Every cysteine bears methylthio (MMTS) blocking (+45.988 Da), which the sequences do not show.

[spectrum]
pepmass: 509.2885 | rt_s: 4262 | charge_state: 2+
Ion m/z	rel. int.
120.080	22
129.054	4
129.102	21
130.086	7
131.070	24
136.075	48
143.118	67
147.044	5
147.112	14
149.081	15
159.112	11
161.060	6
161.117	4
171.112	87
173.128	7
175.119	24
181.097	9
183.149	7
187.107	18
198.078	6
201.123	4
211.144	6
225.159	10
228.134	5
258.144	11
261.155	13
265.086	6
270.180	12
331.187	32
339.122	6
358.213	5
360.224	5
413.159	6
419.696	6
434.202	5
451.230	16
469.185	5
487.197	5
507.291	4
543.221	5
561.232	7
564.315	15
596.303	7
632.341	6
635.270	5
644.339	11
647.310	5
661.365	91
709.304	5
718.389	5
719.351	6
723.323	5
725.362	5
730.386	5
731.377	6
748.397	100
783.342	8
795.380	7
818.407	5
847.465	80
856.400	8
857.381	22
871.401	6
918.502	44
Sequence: VAVSPLFER [confident, 99%]
PTMs: none | Calculated mass: 1016.5655 Da | Intensity explained: 65% | Bonds covered: 7 of 8 | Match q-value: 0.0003 | Precursor neutral mass: 1016.562 Da | Stretches of unproven order: F7-E8
Ions assigned: y1+ (175.119), y3+ (451.230), y4+ (564.315), y5+ (661.365), y5++ (331.187), y6+ (748.397), y7+ (847.465), y8+ (918.502), b2+ (171.112), b3+ (270.180), y3-NH3+ (434.202), y5-NH3+ (644.339), y6-H2O+ (730.386), y6-NH3+ (731.377), a2+ (143.118), int VS-CO (159.112), int PL-CO (183.149), int VS (187.107), int PL (211.144), int AVS (258.144), int PLF (358.213), Imm-F (120.080)

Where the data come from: The sample material stems from Marchantia polymorpha. Enzyme used for proteolysis: trypsin. Instrument: Orbitrap Exploris 480, HCD.